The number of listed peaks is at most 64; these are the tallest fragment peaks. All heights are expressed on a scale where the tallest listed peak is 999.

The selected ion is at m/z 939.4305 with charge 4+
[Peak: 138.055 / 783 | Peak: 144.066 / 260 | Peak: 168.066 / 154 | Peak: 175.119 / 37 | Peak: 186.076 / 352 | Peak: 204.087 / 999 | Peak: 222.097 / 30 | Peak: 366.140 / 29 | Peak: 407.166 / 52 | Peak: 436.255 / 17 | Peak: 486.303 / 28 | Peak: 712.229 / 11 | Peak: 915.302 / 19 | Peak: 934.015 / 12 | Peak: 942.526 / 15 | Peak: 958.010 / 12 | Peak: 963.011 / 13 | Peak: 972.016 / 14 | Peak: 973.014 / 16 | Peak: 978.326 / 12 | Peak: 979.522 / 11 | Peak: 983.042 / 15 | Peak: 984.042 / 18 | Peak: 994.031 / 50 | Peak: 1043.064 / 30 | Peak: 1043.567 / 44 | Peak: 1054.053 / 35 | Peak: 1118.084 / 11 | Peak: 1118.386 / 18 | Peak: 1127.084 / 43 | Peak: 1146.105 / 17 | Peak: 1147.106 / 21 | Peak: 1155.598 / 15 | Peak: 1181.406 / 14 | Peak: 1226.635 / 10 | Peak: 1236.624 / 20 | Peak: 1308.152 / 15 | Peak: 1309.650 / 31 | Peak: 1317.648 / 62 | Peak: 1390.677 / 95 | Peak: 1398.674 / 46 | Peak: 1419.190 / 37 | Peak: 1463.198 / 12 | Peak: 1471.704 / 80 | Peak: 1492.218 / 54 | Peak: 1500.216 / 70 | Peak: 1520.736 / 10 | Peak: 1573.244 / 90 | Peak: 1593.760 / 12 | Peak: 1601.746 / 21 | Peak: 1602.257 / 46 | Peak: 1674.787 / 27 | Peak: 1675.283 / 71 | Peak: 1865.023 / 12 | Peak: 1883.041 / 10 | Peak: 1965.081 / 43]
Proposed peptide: unidentified

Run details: The biological source of the sample is Homo sapiens. Sample details: material: aortic valve leaflet; extract: guanidine HCl extract, glycopeptide enriched (HILIC-Z); multiplexed groups: control valve, noncalcified and calcified regions of diseased valve, pooled reference. Peptides were generated by digestion with trypsin. MS2 spectra: HCD, acquired on Orbitrap Ascend.